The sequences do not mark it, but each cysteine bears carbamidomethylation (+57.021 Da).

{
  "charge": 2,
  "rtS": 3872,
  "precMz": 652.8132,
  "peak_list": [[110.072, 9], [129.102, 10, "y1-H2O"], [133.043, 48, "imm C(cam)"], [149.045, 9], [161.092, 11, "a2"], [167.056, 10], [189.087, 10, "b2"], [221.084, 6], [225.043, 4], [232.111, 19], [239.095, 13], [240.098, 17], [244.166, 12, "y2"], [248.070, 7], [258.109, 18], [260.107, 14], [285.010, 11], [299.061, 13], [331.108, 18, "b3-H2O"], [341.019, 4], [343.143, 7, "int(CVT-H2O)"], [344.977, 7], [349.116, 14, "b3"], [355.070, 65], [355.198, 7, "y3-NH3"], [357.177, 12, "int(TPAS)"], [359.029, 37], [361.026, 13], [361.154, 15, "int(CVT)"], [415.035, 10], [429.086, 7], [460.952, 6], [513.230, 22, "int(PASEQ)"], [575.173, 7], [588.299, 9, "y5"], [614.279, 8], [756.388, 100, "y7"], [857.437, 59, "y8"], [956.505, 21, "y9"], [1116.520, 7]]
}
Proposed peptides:
1) TSCVTPASEQPK (secure)
PTMs: only the fixed ones; Cleavages seen: 6 of 11; From protein: Ataxin-3-like protein (ATXN3L, Q9H3M9); Species: Homo sapiens; Observed mass: 1303.612 Da; Stretches of unproven order: T1-S2, P6-A7, S8-Q10, P11-K12

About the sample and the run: The sample derives from Homo sapiens. Conditions of this sample: material: ejaculated spermatozoa. The peptides come from proteins digested with trypsin. Dissociation method: HCD.